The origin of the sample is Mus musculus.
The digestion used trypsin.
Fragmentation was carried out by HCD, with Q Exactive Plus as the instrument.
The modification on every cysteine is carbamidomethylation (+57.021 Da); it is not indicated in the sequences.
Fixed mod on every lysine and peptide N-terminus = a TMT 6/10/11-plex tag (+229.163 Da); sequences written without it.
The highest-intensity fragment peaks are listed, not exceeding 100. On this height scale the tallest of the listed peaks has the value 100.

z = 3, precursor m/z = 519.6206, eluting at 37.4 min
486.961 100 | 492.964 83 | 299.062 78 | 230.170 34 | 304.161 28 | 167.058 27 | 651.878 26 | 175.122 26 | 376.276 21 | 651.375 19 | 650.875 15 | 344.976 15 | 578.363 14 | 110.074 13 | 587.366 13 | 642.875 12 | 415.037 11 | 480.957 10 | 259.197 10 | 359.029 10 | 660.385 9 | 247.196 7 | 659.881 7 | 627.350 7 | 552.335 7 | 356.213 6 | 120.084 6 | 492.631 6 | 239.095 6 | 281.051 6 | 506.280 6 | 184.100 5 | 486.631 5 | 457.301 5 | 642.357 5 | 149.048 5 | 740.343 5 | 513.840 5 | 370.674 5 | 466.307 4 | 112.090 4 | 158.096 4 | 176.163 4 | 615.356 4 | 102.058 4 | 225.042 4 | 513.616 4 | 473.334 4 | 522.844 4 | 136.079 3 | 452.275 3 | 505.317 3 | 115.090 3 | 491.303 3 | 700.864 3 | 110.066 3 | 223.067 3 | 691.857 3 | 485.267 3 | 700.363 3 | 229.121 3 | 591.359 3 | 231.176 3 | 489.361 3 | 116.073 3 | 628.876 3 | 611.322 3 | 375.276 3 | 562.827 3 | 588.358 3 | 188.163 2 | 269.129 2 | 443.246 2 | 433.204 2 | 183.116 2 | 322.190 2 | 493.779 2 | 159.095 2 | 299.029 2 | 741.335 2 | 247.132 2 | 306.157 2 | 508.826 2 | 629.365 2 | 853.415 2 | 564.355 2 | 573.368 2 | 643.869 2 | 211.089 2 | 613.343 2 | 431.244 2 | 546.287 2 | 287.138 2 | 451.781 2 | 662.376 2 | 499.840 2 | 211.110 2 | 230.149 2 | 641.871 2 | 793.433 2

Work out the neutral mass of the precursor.
Using (m/z − 1.00728) × 3, the mass is 1555.840 Da.

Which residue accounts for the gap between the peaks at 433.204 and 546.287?
The gap amounts to 113.083; the matching residue is leucine or isoleucine (L/I) at residue mass 113.084.

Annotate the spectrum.
* 175.122 = y1
* 304.161 = y2
* 433.204 = y3
* 546.287 = y4
* 452.275 = y5 2+
* 508.826 = y6 2+
* 552.335 = y7 2+
* 506.280 = b5 2+
* 562.827 = b6 2+
* 627.350 = b7 2+
* 287.138 = y2-NH3
* 356.213 = b2-H3PO4
* 443.246 = b3-H3PO4
* 457.301 = b5-H3PO4 2+
* 513.840 = b6-H3PO4 2+
* 578.363 = b7-H3PO4 2+
* 642.875 = b8-H3PO4 2+
* 259.197 = a1
* 486.961 = parent-H3PO4 3+
* 513.616 = parent-H2O 3+
* 230.170 = intact tag

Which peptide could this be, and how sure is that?
GS(ph)SLKIEER
Certainty: 95%

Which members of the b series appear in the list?
b5, b6 and b7.

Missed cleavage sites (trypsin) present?
missed=1; after K5.

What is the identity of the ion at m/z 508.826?
m/z 508.826 corresponds to y6 2+, i.e. the last 6 residues (LKIEER), charge 2+.